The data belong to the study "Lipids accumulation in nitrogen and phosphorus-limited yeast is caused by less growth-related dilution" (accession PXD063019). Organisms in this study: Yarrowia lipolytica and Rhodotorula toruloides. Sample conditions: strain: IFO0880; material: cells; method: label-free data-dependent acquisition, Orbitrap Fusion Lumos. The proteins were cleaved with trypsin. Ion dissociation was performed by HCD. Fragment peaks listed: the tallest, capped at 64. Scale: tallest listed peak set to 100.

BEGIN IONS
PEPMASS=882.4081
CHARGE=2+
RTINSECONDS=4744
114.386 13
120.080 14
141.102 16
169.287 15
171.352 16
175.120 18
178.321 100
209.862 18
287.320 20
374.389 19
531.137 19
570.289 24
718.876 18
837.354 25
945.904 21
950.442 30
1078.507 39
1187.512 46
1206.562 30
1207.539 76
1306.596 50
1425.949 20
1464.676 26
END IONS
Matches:
* APMSAVEQIAMEEMAR (probable, 90%)
Mods: none
Formula: C72H122N20O25S3
Calculated mass: 1762.8052 Da
Explained intensity: 42%
Bonds covered: 7 of 15
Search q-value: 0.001
What each peak is:
mz,ion
141.102,a2+
175.120,y1+
837.354,y7+
950.442,y8+
1078.507,y9+
1207.539,y10+
1306.596,y11+
1464.676,y13+